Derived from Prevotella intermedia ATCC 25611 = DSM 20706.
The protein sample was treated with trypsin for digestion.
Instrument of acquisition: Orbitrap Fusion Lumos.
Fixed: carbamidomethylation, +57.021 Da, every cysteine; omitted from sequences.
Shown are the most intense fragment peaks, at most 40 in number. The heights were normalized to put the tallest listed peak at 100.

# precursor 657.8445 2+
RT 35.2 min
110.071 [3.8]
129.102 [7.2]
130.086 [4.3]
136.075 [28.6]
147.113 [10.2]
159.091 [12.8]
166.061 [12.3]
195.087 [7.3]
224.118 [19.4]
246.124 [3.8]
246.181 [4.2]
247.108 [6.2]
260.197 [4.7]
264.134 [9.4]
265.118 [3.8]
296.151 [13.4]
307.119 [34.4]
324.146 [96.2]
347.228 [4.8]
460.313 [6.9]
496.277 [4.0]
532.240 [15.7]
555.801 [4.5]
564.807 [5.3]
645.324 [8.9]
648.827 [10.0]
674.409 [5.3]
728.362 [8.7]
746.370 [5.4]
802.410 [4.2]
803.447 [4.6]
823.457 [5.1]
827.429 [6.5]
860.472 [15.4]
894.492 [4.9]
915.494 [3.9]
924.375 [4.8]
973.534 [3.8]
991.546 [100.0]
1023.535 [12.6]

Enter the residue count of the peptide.
11 residues long.

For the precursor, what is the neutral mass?
That works out to 1313.674 Da: (m/z − 1.00728) × 2.

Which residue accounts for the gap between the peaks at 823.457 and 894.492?
Gap: 71.035 | Match: alanine (A) | Residue mass: 71.037

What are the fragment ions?
y1 +K 147.113, y2 +V 246.181, y3 +T 347.228, y4 +I 460.313, y7 +FTD 823.457, y8 +A 894.492, y9 +P 991.546, y9^2+ 496.277, y10^2+ +H 564.807, b2 +WH 324.146, y1-H2O 129.102, y1-NH3 130.086, y9-H2O 973.534, y10-H2O^2+ 555.801, a2 296.151, PAFTD internal 532.240, PAFTDI internal 645.324, imm(H) 110.071, imm(W) 159.091

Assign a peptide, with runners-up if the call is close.
WHPAFTDITVK
Confidence: secure, 99%

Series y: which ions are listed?
y1, y2, y3, y4, y7, y8, y9 and y10.

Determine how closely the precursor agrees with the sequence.
Compared with the calculated m/z (657.8457), the error amounts to -1.8 ppm.

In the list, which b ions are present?
b2.